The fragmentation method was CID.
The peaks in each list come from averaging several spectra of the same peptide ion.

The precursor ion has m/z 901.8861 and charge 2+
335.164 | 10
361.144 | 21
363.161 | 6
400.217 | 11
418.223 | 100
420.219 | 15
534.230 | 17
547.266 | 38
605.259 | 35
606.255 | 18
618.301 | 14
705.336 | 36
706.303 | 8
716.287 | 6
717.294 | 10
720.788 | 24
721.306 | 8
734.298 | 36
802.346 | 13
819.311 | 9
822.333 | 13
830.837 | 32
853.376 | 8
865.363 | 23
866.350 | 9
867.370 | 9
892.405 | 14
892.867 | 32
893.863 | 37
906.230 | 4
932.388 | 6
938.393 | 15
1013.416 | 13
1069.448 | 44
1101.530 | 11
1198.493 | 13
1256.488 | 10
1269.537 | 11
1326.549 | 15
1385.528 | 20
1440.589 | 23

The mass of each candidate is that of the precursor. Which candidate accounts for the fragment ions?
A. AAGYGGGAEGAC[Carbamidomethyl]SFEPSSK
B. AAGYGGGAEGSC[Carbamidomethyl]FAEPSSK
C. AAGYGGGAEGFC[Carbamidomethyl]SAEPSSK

Answer: C

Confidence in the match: 99%
Interpreted peaks:
335.164  a4
363.161  b4
400.217  y4-H2O
418.223  y4
534.230  b7
547.266  y5
605.259  b8
606.255  b8 iso1
618.301  y6
705.336  y7
706.303  a9
716.287  b9-H2O
720.788  y15++
734.298  b9
822.333  y17-NH3++
830.837  y17++
865.363  y8
866.350  y18++
892.867  parent-H2O++
938.393  b11
1069.448  y10
1198.493  y11
1256.488  b14
1269.537  y12
1326.549  y13
1385.528  b15
1440.589  y15